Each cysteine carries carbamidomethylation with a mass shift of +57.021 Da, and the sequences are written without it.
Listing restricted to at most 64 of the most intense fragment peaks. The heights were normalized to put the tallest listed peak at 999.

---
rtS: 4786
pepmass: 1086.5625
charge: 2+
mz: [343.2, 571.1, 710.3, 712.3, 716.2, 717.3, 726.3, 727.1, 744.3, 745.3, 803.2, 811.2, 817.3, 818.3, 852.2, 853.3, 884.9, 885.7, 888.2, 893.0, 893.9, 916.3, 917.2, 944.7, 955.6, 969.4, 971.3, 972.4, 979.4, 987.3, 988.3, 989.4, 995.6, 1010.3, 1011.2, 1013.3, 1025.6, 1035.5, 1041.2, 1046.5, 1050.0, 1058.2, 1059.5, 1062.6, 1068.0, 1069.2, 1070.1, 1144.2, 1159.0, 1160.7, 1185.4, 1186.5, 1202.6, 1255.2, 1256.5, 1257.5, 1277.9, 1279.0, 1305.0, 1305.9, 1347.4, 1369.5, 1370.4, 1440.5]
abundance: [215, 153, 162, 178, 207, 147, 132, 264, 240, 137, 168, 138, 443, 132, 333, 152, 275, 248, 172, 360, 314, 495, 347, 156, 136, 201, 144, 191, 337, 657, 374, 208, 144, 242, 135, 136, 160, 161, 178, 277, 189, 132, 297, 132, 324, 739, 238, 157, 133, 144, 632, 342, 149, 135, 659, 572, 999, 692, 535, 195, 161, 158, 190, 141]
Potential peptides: {"VDCPLFAIAVPGDFNGGVPVK": 0.90}
Formula: C100H154N24O28S
Theoretical neutral mass: 2171.1085 Da
Mass error: +0.9 ppm
Share of listed intensity explained: 36%
Bonds covered: 7 of 20
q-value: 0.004
Observed mass: 2171.110 Da
Fragment ions:
343.2 y3
817.3 y8
989.4 y10
1185.4 y12
1256.5 y13
1369.5 y14
979.4 y19^2
803.2 b7
916.3 b8
987.3 b9
971.3 y10-H2O
969.4 b9-H2O
888.2 a8
818.3 y8 iso1
917.2 b8 iso1
988.3 b9 iso1
1186.5 y12 iso1
1257.5 y13 iso1

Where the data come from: Protease used: trypsin. Note that fragmentation was by CID. Expect fragment mass errors of up to 0.5 m/z.